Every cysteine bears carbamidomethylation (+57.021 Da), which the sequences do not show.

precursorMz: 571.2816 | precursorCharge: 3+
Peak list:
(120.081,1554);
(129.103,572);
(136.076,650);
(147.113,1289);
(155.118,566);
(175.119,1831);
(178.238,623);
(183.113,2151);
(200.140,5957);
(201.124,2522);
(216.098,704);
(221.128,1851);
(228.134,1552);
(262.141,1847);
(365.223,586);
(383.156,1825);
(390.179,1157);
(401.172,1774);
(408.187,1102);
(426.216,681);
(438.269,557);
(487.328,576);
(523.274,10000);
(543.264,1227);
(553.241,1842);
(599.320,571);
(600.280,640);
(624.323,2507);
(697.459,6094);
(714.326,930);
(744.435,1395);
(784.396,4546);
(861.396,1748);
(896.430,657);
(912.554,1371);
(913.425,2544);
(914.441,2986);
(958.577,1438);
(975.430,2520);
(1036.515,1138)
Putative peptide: TFDHVNFNLTPNHR
Certainty: 99%
Modified residues: none | Monoisotopic mass: 1710.8227 Da | Error: +0.2 ppm | Intensity explained: 34% | Bonds covered: 8 of 13 | Protein: NADH dehydrogenase [ubiquinone] 1 alpha subcomplex subunit 10, mitochondrial (LOC113494306, A0A7E5VJL3) | Protein positions: 135-148 | Neutral mass: 1710.823 Da | Order not shown by the fragments: T1-V5, N12-H13
Labelled peaks: 523.274 -> y_4, 975.430 -> b_8, 624.323 -> y_5, 221.128 -> a_2, 262.141 -> y_4^2, 175.119 -> y_1, 861.396 -> b_7, 120.081 -> Imm-F, 714.326 -> b_6, 426.216 -> y_3, 600.280 -> b_5

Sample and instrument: Organisms in this study: Spodoptera frugiperda and Trichoplusia ni. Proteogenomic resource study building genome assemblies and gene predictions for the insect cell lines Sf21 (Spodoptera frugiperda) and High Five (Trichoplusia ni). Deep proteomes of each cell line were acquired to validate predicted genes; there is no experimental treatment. Sample details: strain: High Five; material: cells; extract: tryptic peptides, high pH reversed-phase prefractionated; method: MaxQuant Andromeda peak list, HCD FTMS. Protein digestion was performed with trypsin. Peaks come from MaxQuant's processed lists, in which most multiply charged fragments are given as 1+.